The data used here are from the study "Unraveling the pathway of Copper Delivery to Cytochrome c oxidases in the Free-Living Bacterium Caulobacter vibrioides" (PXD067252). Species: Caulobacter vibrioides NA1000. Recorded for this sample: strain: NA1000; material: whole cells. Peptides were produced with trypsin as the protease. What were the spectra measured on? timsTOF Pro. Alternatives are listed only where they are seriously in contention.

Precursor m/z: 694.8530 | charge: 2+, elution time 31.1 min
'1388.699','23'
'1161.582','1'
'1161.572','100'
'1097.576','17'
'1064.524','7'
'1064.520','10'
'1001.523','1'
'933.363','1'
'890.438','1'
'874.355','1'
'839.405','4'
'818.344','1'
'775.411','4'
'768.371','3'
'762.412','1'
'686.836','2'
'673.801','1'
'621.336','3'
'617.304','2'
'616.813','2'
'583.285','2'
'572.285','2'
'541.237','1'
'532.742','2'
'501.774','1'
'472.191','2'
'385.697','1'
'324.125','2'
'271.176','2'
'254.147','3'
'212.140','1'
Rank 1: VGAPPQAM(ox)EGFLR
Estimated probability: 99%
Calculated monoisotopic mass: 1387.6918 Da; Error: -0.3 ppm; Share of listed intensity explained: 84%; Backbone bonds with an ion: 6 of 12; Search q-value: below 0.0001; Protein match: Glycine--tRNA ligase beta subunit (glyS, A0A0H3C804); Position in protein: 75-87; Protein's organism: Caulobacter vibrioides; Neutral mass: 1387.691 Da; Residues whose order the peaks leave open: V1-G2, P5-Q6, E9-R13
Peaks accounted for: 271.176 y2-NH3, 572.285 y10-H2O 2+, 616.813 y11 2+, 621.336 b7, 768.371 b8, 775.411 y7-CH4SO, 839.405 y7, 890.438 b10-CH4SO, 1064.520 y9, 1097.576 y10-CH4SO, 1161.572 y10, 1388.699 precursor